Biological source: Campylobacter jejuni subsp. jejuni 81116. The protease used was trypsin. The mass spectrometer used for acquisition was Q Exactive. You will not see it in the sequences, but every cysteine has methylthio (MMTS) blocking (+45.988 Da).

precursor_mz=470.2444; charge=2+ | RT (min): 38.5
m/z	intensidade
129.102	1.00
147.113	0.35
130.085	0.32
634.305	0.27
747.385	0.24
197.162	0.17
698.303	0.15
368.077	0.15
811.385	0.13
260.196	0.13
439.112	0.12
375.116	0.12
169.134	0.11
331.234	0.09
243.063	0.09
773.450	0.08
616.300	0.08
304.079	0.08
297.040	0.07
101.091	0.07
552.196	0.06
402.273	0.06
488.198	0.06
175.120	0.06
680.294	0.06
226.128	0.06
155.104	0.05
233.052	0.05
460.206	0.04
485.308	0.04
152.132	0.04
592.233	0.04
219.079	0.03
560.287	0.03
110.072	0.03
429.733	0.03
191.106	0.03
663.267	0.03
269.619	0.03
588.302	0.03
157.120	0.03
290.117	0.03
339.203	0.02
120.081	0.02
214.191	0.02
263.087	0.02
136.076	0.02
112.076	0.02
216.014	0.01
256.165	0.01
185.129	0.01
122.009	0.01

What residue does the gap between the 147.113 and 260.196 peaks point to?
The residue matching the gap of 113.083 is leucine or isoleucine (L/I), residue mass 113.084.

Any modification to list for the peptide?
The answer is yes: oxidation on M4.

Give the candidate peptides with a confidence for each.
KLCM[+15.9949]AALK (prob. 0.99)

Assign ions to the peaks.
129.10 -> y1-H2O; 147.11 -> y1; 130.09 -> y1-NH3; 634.31 -> y6-CH4SO; 747.39 -> y7-CH4SO; 698.30 -> y6; 368.08 -> internal CM[+15.9949]A; 811.39 -> y7; 260.20 -> y2; 439.11 -> internal CM[+15.9949]AA; 331.23 -> y3; 402.27 -> y4; 680.29 -> b6; 485.31 -> y5-CH4SO; 592.23 -> b5-NH3; 663.27 -> b6-NH3; 290.12 -> internal M[+15.9949]AA; 214.19 -> a2; 256.17 -> internal AAL

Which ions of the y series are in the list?
y1, y2, y3, y4, y6 and y7.

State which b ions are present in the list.
b6.

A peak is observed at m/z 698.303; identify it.
What appears at m/z 698.303 is y6, namely the last 6 residues (CMAALK), charge 1+.

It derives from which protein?
Vitamin D-binding protein (GC, Q3MHN5, Bos taurus), residues 120 to 127.